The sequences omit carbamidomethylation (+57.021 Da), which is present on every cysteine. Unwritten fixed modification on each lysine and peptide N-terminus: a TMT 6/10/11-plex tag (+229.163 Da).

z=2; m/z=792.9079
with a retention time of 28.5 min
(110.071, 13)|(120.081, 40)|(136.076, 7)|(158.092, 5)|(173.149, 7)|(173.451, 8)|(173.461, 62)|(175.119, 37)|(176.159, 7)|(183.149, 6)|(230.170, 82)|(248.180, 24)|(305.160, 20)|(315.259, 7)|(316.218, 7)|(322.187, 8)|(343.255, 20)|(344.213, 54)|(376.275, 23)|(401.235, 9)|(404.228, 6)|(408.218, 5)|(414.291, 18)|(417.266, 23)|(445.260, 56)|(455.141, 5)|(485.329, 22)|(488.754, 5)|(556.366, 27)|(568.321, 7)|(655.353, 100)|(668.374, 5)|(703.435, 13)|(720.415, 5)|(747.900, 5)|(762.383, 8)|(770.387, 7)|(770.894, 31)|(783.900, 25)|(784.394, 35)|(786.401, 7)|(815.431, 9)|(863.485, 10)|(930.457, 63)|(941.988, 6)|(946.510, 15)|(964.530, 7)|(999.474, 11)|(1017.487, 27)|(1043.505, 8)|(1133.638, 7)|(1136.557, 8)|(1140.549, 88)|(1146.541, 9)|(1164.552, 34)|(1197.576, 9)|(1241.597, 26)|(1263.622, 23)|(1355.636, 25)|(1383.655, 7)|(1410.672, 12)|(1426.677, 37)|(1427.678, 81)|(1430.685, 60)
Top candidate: NTPLCDSFVFR
Reliability: almost certain
Mass error: +2.7 ppm
Explained intensity: 57%
Backbone bonds with an ion: 9 of 10
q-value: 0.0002
Protein: Fatty acid CoA ligase Acsl3 (ACSL3, O95573)
Position in protein: 425-435
Observed mass: 1583.801 Da
Fragment ions: 120.081 imm(F); 158.092 y1-NH3; 175.119 y1; 230.170 tag ion; 305.160 y2-NH3; 316.218 a1; 322.187 y2; 344.213 b1; 404.228 y3-NH3; 417.266 a2; 445.260 b2; 568.321 y4; 655.353 y5; 770.387 y6; 783.900 parent-H2O(2+); 784.394 parent-NH3(2+); 815.431 b5; 930.457 b6; 999.474 b7-H2O; 1017.487 b7; 1043.505 y8; 1136.557 a8; 1140.549 y9; 1146.541 b8-H2O; 1164.552 b8; 1241.597 y10; 1263.622 b9

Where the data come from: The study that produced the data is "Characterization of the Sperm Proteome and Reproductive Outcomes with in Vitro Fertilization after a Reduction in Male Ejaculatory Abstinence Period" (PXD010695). Species of origin: Homo sapiens. Sample conditions: material: sperm from semen; clinical group: normal. Digestion protease: trypsin. How were the spectra acquired? On Orbitrap Fusion, using HCD.